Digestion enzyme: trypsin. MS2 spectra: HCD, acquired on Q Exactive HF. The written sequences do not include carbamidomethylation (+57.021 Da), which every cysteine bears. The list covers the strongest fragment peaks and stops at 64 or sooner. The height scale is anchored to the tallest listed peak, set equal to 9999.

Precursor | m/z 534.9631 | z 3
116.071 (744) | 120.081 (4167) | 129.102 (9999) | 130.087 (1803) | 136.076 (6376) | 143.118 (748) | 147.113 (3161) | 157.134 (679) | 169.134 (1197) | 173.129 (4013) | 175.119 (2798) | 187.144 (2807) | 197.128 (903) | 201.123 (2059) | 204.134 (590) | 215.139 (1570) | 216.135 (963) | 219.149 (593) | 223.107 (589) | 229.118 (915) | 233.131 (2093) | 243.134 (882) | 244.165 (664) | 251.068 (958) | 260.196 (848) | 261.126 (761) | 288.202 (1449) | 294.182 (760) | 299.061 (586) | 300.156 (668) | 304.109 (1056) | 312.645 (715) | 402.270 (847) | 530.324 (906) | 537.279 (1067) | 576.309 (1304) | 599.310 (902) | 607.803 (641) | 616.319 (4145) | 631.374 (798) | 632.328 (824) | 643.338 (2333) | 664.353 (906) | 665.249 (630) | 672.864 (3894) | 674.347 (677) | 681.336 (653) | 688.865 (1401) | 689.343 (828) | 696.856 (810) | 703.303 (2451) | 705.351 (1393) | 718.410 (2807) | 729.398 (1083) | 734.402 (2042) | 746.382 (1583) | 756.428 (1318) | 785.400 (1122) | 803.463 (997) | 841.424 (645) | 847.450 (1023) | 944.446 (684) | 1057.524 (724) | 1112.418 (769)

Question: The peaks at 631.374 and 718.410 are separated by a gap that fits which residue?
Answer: Between the peaks lies a gap of 87.036, matching serine (S), for which the residue mass is 87.032.

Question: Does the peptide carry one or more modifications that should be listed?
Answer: No modifications to list.

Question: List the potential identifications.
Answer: {"SKLQADLESTQAALK": 0.99}

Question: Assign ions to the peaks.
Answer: 129.102: y1-H2O | 130.087: y1-NH3 | 147.113: y1 | 216.135: b2 | 260.196: y2 | 402.270: y4 | 530.324: y5 | 537.279: b10^2+ | 631.374: y6 | 643.338: b6 | 718.410: y7 | 756.428: b7 | 847.450: y8

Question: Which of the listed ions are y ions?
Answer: y1, y2, y4, y5, y6, y7 and y8.